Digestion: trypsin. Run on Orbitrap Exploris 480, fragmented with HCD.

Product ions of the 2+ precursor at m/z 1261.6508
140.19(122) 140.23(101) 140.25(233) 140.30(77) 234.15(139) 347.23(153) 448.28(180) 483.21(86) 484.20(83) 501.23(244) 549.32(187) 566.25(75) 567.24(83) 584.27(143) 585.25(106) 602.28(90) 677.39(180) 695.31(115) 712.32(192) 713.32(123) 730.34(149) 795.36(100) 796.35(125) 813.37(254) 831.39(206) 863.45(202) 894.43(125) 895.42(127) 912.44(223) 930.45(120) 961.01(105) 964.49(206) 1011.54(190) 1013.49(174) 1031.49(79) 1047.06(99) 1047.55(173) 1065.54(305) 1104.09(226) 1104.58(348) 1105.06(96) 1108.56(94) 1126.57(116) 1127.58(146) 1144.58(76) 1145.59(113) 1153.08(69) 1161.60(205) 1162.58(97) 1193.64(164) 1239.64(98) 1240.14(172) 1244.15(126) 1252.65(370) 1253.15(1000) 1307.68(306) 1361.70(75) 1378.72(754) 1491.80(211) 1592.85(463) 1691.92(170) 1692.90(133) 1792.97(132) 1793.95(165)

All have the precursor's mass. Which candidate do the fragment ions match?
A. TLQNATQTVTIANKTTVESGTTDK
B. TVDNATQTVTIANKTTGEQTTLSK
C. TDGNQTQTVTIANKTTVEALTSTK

B.

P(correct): 99%
Fragment matches: 234.15 (y2); 347.23 (y3); 448.28 (y4); 549.32 (y5); 677.39 (y6); 863.45 (y8); 964.49 (y9); 1065.54 (y10); 1193.64 (y11); 1307.68 (y12); 1378.72 (y13); 1491.80 (y14); 1592.85 (y15); 1691.92 (y16); 1792.97 (y17); 961.01 (y18++); 1011.54 (y19++); 1047.06 (y20++); 1104.09 (y21++); 1161.60 (y22++); 501.23 (b5); 602.28 (b6); 730.34 (b7); 831.39 (b8); 930.45 (b9); 1031.49 (b10); 1144.58 (b11); 1361.70 (y13-NH3); 1153.08 (y22-NH3++); 483.21 (b5-H2O); 484.20 (b5-NH3); 584.27 (b6-H2O); 585.25 (b6-NH3); 712.32 (b7-H2O); 713.32 (b7-NH3); 813.37 (b8-H2O); 912.44 (b9-H2O); 1013.49 (b10-H2O); 1126.57 (b11-H2O); 1252.65 (precursor-H2O++); 1253.15 (precursor-NH3++); 1127.58 (b11-H2O isotope)